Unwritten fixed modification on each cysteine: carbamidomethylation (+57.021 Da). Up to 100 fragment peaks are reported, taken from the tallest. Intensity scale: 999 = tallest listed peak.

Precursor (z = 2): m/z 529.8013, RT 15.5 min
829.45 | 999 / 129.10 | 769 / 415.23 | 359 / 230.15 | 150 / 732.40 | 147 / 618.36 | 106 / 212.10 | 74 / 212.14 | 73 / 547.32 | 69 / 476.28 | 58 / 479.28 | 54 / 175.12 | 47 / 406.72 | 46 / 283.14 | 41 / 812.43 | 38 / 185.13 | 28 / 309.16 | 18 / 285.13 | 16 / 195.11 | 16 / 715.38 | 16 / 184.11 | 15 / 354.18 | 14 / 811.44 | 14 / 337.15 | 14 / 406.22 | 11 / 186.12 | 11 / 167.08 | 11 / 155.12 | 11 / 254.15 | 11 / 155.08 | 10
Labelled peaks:
| m/z | ion |
|---|---|
| 175.12 | y1 |
| 476.28 | y4 |
| 547.32 | y5 |
| 618.36 | y6 |
| 732.40 | y7 |
| 829.45 | y8 |
| 415.23 | y8²⁺ |
| 479.28 | y9²⁺ |
| 230.15 | b2 |
| 715.38 | y7-NH3 |
| 811.44 | y8-H2O |
| 812.43 | y8-NH3 |
| 406.22 | y8-H2O²⁺ |
| 406.72 | y8-NH3²⁺ |
| 212.14 | b2-H2O |
| 184.11 | int(PN-CO) |
| 212.10 | int(PN) |
| 283.14 | int(PNA) |
| 354.18 | int(PNAA) |
Sequences that fit:
* TKPNAASTLR | very strong, 99%
Modified residues: none; Calculated mass: 1057.5880 Da; Error: +0.0 ppm; Bond coverage: 7 of 9; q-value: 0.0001; Neutral mass: 1057.588 Da; Residues whose order the peaks leave open: S7-L9

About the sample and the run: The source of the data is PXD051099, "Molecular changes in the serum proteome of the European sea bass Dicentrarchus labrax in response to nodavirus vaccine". The sample under study is from Dicentrarchus labrax. Recorded for this sample: material: blood serum. Protein digestion was performed with trypsin. Measured on Orbitrap Exploris 480.